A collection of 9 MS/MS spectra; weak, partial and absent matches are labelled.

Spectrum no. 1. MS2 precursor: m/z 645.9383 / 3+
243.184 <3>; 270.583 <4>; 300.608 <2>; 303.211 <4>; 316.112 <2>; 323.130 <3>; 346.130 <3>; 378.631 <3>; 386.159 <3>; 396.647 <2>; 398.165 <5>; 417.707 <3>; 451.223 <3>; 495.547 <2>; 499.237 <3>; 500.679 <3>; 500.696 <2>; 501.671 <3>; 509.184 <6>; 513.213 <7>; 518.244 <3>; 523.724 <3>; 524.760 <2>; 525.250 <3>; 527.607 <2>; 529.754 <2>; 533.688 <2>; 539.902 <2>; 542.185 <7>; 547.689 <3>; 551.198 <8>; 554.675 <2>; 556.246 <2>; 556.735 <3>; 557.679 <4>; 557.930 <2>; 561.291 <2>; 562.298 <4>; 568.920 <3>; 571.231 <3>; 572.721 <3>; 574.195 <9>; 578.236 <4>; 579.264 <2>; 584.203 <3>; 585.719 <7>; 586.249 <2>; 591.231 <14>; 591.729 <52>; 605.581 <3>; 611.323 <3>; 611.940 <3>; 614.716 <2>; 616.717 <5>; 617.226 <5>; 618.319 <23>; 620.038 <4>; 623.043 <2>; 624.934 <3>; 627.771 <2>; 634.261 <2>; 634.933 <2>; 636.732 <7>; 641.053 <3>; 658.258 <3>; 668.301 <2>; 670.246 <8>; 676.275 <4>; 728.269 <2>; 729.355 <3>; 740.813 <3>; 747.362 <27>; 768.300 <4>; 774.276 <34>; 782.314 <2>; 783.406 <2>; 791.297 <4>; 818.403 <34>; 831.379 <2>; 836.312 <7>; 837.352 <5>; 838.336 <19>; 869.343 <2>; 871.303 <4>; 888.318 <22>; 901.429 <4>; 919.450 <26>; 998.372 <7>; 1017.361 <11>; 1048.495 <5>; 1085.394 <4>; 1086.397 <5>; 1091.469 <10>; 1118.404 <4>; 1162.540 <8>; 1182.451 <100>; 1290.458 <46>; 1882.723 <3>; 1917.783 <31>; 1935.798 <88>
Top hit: M(+15.99)QNDS(-18.01)AENETAEGEEKR (long shot, 35%); else M(+15.99)QND(-18.01)SAENETAEGEEKR (long shot, 35%); else M(+15.99)QNDSAE(-18.01)NETAEGEEKR (long shot, 20%)
What each peak is (top candidate): 303.21: y2 | 316.11: int(EGE) | 451.22: y8-H2O++ | 574.20: b5 | 618.32: y5 | 729.36: y6-H2O | 747.36: y6 | 774.28: b7 | 818.40: y7 | 888.32: b8 | 901.43: y8-H2O | 919.45: y8 | 1017.36: b9 | 1048.50: y9 | 1118.40: b10 | 1162.54: y10 | 1935.80: prec

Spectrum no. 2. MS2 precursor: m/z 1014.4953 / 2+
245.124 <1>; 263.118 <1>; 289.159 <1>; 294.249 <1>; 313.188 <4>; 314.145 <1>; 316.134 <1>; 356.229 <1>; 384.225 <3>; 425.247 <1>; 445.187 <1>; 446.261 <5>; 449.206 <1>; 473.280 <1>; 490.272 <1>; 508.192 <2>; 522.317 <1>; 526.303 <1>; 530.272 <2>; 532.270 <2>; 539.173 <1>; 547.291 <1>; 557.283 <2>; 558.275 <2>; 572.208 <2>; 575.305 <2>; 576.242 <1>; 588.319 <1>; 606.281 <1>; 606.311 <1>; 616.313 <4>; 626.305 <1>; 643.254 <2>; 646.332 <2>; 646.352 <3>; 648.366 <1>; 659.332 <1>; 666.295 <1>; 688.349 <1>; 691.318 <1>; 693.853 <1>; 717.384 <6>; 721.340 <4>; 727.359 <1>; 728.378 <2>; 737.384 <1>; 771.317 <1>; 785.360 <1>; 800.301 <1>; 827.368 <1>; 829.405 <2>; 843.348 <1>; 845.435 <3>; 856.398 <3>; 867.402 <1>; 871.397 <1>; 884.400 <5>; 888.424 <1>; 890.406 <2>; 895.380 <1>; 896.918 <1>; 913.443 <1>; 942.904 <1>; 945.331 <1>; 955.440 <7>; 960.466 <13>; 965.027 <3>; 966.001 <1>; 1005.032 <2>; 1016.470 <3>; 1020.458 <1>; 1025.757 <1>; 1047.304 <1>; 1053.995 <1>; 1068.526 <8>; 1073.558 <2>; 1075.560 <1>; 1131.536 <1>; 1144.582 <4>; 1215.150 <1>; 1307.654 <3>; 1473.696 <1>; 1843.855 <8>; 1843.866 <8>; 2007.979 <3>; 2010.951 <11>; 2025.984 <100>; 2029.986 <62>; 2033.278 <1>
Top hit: IAQAC(+71.04)YYALDQAAELGEK (likely, 75%)
What each peak is: 313.19: b3 | 356.23: a4 | 384.23: b4 | 445.19: int(AQAC(+71.04)) | 446.26: y4 | 558.28: b5 | 575.31: y5 | 646.33: y6 | 717.38: y7 | 721.34: b6 | 727.36: y13-NH3++ | 845.44: y8 | 884.40: b7 | 913.44: y16-H2O++ | 955.44: b8 | 960.47: y9 | 1068.53: b9 | 1073.56: y10 | 1144.58: y11 | 1307.65: y12 | 1843.86: y16

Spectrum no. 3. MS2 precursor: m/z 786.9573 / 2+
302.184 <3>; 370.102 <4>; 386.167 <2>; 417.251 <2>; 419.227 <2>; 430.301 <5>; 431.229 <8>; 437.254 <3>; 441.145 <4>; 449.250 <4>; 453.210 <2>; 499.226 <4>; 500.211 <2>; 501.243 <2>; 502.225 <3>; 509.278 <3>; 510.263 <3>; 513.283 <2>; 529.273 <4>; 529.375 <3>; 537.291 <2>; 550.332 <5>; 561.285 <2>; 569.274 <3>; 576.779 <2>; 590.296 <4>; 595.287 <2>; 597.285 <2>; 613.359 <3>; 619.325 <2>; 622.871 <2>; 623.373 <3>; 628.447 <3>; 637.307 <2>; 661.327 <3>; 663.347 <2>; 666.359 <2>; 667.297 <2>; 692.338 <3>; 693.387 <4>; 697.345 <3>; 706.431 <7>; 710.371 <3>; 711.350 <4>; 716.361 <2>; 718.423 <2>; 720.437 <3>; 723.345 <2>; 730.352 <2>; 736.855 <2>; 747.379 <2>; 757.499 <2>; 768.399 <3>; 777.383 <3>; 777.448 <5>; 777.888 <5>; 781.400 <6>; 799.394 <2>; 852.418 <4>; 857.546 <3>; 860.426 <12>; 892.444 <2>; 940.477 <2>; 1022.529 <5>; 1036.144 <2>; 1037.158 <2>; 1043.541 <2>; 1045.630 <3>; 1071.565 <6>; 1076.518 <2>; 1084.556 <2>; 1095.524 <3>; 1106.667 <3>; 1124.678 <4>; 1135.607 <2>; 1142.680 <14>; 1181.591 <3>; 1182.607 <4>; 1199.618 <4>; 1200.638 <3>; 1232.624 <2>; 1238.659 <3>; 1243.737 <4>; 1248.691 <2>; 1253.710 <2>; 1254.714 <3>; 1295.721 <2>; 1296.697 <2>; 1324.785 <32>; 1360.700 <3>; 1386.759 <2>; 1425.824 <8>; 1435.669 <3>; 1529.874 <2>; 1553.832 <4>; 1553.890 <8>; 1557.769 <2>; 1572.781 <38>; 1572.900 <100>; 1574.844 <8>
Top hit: FTVT(-18.01)PSTTQVVGILK (likely, 65%); else FT(-18.01)VTPSTTQVVGILK (long shot, 20%)
What each peak is (top candidate): 430.30: y4 | 431.23: b4 | 510.26: b5-H2O | 529.38: y5 | 613.36: y12++ | 628.45: y6 | 716.36: b7 | 799.39: b8-H2O | 857.55: y8 | 1045.63: y10 | 1124.68: y11-H2O | 1142.68: y11 | 1182.61: b12-H2O | 1200.64: b12 | 1295.72: b13-H2O | 1296.70: b13-NH3 | 1324.79: y13 | 1425.82: y14 | 1572.90: prec

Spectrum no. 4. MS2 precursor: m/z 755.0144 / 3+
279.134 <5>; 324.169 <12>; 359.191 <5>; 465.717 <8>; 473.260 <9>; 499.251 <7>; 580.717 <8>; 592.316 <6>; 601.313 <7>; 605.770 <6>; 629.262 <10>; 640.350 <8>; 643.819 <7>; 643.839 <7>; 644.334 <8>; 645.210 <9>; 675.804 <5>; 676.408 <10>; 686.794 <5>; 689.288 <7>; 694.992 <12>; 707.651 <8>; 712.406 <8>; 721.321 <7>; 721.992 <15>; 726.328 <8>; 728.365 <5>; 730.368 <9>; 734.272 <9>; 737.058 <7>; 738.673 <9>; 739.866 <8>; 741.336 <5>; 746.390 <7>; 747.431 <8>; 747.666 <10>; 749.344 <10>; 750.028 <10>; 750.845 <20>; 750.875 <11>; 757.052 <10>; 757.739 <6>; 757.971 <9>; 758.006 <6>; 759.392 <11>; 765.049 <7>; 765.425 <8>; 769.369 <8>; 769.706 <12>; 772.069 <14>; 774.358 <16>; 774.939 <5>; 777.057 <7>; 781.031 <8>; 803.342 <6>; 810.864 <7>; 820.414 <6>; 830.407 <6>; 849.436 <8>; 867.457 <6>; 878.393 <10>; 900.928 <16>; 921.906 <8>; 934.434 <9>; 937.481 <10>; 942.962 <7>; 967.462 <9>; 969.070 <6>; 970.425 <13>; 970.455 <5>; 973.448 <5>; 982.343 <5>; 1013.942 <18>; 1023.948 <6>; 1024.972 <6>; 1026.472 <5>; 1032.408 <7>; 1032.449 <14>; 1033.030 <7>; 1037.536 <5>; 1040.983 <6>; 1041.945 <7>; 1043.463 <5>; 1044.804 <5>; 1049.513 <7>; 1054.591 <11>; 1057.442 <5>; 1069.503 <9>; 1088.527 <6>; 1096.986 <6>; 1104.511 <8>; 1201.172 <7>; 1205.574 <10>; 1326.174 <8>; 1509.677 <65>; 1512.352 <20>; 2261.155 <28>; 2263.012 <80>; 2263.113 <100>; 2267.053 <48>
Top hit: VHSPSGAVEEC(+57.02)H(+57.02)VSELEPDK (long shot, 15%); else VHSPSGAVEEC(+57.02)HVSE(+57.02)LEPDK (long shot, 5%); else VHSPSGAVEE(+57.02)C(+57.02)HVSELEPDK (long shot, 5%); else VHSPSGAVE(+57.02)EC(+57.02)HVSELEPDK (long shot, 5%)
What each peak is (top candidate): 324.17: b3 | 359.19: y3 | 601.31: y5 | 721.99: y19+++ | 730.37: y6 | 749.34: prec-NH3+++ | 878.39: y15++ | 921.91: y16++ | 970.43: y17++ | 1013.94: y18++ | 2263.01: prec

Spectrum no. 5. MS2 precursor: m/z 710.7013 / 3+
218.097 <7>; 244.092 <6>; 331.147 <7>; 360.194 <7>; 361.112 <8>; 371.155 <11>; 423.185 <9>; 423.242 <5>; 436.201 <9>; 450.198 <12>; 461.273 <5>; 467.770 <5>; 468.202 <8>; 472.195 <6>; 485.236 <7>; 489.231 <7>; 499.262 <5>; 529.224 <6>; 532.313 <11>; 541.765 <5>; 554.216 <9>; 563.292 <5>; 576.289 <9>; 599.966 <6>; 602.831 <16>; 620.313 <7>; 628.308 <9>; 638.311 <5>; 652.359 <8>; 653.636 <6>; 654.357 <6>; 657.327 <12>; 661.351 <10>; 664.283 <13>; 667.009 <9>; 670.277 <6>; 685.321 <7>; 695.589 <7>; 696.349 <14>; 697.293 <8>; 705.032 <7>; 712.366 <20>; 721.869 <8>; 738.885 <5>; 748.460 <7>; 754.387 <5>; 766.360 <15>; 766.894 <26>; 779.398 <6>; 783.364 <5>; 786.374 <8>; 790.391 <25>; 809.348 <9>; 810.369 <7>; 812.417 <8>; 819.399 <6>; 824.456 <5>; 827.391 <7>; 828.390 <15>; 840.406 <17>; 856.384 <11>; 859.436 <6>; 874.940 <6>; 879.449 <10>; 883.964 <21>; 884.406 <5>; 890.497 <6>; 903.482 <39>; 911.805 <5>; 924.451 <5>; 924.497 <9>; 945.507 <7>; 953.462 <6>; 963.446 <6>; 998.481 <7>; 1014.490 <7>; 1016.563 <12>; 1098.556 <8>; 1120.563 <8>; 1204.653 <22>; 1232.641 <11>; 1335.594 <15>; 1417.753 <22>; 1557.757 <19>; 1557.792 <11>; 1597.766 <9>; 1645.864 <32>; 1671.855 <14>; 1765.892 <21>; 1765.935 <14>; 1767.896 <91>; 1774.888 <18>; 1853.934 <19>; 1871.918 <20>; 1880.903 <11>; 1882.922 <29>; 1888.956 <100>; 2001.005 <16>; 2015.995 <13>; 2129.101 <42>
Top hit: LQNELDNVSTLLEEAEK(+57.02)K (toss-up, 40%); else LQNELDNVSTLLEEAE(+57.02)KK (long shot, 30%)
What each peak is (top candidate): 461.27: y3 | 485.24: b4 | 532.31: y4 | 602.83: y10++ | 652.36: y11++ | 661.35: y5 | 705.03: prec-NH3+++ | 766.89: y13++ | 790.39: y6 | 810.37: b7-NH3 | 827.39: b7 | 879.45: y15-NH3++ | 903.48: y7 | 1016.56: y8 | 1204.65: y10 | 1417.75: y12 | 1645.86: y14 | 1871.92: y16-NH3 | 1888.96: y16

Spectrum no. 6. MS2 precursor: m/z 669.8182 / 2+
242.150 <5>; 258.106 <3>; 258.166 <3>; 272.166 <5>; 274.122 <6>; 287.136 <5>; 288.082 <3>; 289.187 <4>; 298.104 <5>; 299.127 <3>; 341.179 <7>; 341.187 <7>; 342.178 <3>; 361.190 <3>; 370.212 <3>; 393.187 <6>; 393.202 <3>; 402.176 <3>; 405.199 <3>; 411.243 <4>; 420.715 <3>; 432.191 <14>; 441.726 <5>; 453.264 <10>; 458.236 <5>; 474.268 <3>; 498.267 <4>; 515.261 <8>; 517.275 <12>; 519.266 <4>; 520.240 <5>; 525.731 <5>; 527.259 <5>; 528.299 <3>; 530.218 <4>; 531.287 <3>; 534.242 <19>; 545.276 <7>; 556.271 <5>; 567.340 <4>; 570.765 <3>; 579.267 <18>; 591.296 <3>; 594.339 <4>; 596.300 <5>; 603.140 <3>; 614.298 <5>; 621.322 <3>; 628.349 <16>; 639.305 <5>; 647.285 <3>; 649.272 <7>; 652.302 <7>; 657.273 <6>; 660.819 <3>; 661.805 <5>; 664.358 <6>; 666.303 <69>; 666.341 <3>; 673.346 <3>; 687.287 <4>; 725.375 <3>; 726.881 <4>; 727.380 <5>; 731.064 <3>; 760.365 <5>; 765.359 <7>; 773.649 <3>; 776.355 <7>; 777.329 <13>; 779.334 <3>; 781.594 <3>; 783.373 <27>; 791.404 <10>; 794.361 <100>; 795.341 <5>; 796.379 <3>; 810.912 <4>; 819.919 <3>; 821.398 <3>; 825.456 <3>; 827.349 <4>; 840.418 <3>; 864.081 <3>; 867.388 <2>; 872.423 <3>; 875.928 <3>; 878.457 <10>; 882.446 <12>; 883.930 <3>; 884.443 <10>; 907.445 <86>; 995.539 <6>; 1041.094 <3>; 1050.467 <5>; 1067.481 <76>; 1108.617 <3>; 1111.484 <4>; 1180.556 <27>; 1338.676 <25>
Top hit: SAIC(+57.02)IQSWW(+31.99)R (very likely, 85%); else SAIC(+57.02)IQSW(+31.99)WR (long shot, 5%)
PTMs: carbamidomethylation on C4 and dioxidation on W9
Residues whose order the peaks leave open: S1-A2, W9-R10
What each peak is (top candidate): 242.15: int(IQ) | 272.17: b3 | 274.12: int(IC(+57.02)) | 393.19: y2 | 402.18: int(QSW) | 432.19: b4 | 515.26: int(IQSW) | 525.73: y7-NH3++ | 527.26: b5-H2O | 534.24: y7++ | 545.28: b5 | 579.27: y3 | 649.27: y4-NH3 | 660.82: prec-H2O++ | 666.30: y4 | 673.35: b6 | 760.37: b7 | 776.36: y5-H2O | 777.33: y5-NH3 | 794.36: y5 | 907.45: y6 | 1050.47: y7-NH3 | 1067.48: y7 | 1180.56: y8

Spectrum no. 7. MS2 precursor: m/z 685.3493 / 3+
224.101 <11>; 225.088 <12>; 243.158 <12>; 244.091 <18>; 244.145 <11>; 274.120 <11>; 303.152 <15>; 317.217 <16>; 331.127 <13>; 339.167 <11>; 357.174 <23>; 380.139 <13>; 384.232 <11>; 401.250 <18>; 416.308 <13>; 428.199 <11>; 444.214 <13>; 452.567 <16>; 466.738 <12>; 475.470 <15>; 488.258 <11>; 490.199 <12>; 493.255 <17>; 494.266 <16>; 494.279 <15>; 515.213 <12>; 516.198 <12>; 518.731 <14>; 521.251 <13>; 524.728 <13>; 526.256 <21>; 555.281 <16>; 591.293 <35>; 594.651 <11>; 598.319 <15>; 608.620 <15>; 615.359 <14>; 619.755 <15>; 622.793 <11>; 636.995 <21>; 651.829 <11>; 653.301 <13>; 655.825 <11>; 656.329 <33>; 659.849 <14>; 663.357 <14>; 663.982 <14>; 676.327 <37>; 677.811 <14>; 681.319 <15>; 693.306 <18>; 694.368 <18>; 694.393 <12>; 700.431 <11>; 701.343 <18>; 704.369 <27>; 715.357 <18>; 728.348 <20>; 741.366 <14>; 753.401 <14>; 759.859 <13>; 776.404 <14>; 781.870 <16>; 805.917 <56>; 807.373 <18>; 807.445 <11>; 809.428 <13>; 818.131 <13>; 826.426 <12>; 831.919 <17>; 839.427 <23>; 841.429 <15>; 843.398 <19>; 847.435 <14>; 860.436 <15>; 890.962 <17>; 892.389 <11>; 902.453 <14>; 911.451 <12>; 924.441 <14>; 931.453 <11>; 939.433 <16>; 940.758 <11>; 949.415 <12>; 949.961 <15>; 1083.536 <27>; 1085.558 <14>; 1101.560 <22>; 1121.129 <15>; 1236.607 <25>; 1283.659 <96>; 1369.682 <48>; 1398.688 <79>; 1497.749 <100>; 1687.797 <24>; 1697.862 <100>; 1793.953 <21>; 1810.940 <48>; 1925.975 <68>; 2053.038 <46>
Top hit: GADLSLVDSLGHNALH(+57.02)YSK (likely, 70%)
What each peak is: 244.09: b3 | 339.17: b4-H2O | 357.17: b4 | 444.21: b5 | 493.26: int(NALH(+57.02)) | 591.29: y4 | 704.37: y5 | 805.92: y14++ | 902.45: b17-NH3++ | 1083.54: y9 | 1283.66: y11 | 1398.69: y12 | 1497.75: y13 | 1697.86: y15 | 1793.95: y16-NH3 | 1810.94: y16 | 1925.98: y17

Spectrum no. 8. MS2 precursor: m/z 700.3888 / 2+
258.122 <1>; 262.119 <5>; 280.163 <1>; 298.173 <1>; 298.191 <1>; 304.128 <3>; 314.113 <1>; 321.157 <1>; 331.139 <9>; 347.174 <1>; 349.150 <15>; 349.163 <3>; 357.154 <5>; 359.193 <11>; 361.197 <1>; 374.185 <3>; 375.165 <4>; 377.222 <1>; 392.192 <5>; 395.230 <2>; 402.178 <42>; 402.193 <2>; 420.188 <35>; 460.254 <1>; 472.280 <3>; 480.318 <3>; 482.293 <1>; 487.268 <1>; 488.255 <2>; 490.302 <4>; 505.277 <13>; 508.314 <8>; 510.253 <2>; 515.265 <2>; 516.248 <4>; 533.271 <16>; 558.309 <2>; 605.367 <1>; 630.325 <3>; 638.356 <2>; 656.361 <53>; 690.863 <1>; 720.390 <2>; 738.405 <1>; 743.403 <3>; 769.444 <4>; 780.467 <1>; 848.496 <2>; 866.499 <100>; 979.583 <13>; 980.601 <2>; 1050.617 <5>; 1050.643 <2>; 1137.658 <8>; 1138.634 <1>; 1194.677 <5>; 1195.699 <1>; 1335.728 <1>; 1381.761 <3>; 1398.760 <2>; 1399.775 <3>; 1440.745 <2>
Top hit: TTRVPTSPSPLSR as its M+1 isotope (long shot, 35%)
What each peak is: 472.28: y4 | 638.36: b6-H2O | 656.36: b6 | 743.40: b7

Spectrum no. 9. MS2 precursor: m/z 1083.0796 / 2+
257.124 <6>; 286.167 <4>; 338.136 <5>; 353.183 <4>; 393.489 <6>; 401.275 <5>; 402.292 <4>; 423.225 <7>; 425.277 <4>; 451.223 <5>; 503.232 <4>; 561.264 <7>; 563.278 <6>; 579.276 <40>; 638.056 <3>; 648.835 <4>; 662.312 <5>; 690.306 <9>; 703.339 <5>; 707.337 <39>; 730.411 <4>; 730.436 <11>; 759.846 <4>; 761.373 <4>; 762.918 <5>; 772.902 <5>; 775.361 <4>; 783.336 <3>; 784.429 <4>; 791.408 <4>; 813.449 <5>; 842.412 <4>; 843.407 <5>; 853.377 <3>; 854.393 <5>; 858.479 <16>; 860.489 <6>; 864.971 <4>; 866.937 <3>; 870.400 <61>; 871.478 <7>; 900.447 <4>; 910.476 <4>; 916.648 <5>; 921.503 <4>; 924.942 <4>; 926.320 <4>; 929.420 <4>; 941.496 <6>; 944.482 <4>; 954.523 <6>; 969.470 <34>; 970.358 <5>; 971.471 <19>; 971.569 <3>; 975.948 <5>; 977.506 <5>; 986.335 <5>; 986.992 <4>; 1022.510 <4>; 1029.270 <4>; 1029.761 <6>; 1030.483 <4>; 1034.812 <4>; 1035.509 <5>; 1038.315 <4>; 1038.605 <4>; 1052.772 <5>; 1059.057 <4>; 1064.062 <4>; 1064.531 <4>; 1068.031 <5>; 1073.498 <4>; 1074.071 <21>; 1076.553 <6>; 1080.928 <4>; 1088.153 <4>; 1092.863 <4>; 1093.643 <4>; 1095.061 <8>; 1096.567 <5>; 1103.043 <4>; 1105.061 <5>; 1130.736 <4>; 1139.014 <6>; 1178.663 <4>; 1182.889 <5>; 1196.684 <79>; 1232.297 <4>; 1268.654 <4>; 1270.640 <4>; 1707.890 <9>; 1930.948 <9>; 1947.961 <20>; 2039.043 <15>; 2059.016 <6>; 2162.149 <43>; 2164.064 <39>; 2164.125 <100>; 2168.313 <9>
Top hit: (-18.01)-EPELQQYVPQLQNNTILR (likely, 75%)
What each peak is: 338.14: b3 | 423.23: a4 | 451.22: b4 | 561.26: b5-H2O | 579.28: b5 | 690.31: b6-NH3 | 707.34: b6 | 730.41: y6 | 853.38: b7-NH3 | 858.48: y7 | 870.40: b7 | 954.52: y8-NH3 | 969.47: b8 | 971.57: y8 | 1074.07: prec-H2O++ | 1178.66: y10-H2O | 1196.68: y10

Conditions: Organism(s): Mus musculus. Proteins interacting with YBX1 were immunoprecipitated from total lysate of mouse bone marrow myeloma cells using a YBX1 antibody and identified by mass spectrometry. Conditions of this sample: material: bone marrow myeloma cells; treatment: immunoprecipitation with anti-YBX1 antibody; extract: YBX1 immunoprecipitate, in-gel trypsin digest. Cleaved with trypsin. Spectra were acquired by CID fragmentation; the instrument was Q Exactive HF.